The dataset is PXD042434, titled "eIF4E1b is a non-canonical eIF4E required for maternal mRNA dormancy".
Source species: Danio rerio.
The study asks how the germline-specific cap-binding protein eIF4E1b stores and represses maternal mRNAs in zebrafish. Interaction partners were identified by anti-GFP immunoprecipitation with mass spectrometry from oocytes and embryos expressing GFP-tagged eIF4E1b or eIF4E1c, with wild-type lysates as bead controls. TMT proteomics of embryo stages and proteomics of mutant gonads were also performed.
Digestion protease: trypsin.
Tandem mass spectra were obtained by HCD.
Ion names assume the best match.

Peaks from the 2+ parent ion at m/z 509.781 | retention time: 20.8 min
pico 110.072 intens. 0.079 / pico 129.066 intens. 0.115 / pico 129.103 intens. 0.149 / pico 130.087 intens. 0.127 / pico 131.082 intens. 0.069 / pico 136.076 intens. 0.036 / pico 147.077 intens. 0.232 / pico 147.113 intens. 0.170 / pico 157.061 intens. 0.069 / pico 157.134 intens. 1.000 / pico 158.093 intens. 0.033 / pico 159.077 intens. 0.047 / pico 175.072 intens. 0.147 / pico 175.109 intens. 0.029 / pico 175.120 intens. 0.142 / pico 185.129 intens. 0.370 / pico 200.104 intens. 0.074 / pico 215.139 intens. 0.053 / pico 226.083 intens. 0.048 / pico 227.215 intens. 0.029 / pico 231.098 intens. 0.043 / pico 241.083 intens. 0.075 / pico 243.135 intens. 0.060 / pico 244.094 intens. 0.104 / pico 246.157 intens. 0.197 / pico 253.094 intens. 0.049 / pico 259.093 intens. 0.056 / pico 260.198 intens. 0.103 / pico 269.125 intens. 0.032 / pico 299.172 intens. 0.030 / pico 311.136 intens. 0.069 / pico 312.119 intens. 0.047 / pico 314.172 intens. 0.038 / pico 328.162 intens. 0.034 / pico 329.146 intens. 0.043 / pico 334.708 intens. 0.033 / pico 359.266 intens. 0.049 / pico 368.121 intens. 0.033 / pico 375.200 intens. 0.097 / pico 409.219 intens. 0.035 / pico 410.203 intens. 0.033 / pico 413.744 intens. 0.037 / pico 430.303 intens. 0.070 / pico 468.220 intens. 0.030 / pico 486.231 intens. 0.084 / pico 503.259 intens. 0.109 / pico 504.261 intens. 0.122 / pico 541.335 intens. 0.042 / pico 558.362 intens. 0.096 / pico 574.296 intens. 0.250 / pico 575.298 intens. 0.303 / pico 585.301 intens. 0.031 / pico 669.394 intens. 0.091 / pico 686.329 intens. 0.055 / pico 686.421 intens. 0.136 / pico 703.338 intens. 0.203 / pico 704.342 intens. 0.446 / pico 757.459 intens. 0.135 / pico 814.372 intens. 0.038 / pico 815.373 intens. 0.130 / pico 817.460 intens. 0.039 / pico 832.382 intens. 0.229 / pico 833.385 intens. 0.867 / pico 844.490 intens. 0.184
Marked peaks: y1-H2O at 129.103, y1-NH3 at 130.087, a2 at 147.077, y1 at 147.113, b2-H2O at 157.061, b2 at 175.072, b3-H2O at 244.094, y2 at 260.198, int(QAV) at 299.172, int(AQQ) at 328.162, y3 at 359.266, y8-H2O++ at 413.744, y4 at 430.303, y5-NH3 at 541.335, y5 at 558.362, y6-NH3 at 669.394, y6 at 686.421, y7 at 757.459, y8 at 844.490
Interpretation: SSSAQQAVLK (0.99)
PTMs: none; Chemical formula: C42H75N13O16; Bond coverage: 8 of 9; Protein's organism: Danio rerio; Precursor neutral mass: 1017.547 Da